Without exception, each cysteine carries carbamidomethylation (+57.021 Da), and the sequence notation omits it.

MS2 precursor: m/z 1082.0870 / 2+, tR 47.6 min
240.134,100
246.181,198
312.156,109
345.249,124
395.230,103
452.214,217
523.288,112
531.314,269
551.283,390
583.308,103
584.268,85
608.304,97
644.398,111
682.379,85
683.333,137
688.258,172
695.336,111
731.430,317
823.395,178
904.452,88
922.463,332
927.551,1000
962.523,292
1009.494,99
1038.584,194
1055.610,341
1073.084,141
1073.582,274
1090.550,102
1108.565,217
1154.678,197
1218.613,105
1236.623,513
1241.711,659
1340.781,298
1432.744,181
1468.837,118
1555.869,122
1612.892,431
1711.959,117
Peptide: [-17.0265]-QKPDVGSQVSVQPVSLGEVVK
Match probability: 99%
PTMs: cyclisation to pyroglutamate on the N-terminus | Elemental formula: C95H159N25O32 | Monoisotopic mass: 2162.1583 Da | Explained intensity: 94% | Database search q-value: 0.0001 | Source protein: Slr0924 protein (slr0924, Q55386) | Taxon: Synechocystis sp. | Order not fixed by the main ion series: Q1-K2, P3-D4, P13-V14, G17-E18, V20-K21
Interpreted peaks:
240.134,100 = b(2)
246.181,198 = y(2)
312.156,109 = int. PDV
345.249,124 = y(3)
395.230,103 = n/a
452.214,217 = b(4)
523.288,112 = a(5)
531.314,269 = y(5)
551.283,390 = b(5)
583.308,103 = int. PVSLGE
584.268,85 = int. PDVGSQ
608.304,97 = b(6)
644.398,111 = y(6)
682.379,85 = n/a
683.333,137 = n/a
688.258,172 = n/a
695.336,111 = b(7)
731.430,317 = y(7)
823.395,178 = b(8)
904.452,88 = b(9)-H2O
922.463,332 = b(9)
927.551,1000 = y(9)
962.523,292 = y(19)^2
1009.494,99 = b(10)
1038.584,194 = y(10)-NH3
1055.610,341 = y(10)
1073.084,141 = p-H2O^2
1073.582,274 = p-NH3^2
1090.550,102 = b(11)-H2O
1108.565,217 = b(11)
1154.678,197 = y(11)
1218.613,105 = b(12)-H2O
1236.623,513 = b(12)
1241.711,659 = y(12)
1340.781,298 = y(13)
1432.744,181 = b(14)
1468.837,118 = y(14)
1555.869,122 = y(15)
1612.892,431 = y(16)
1711.959,117 = y(17)

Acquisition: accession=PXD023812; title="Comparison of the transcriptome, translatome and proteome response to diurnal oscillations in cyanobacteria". Derived from Synechocystis sp. PCC 6803 substr. GT-I. Experimental condition: strain: PCC 6803 substrain GT-I; material: cells; medium: BG-11; setting: turbidostat photobioreactor, artificial day-night light regime, 7% CO2. Protease: trypsin. Spectra were recorded on Q Exactive HF using HCD fragmentation.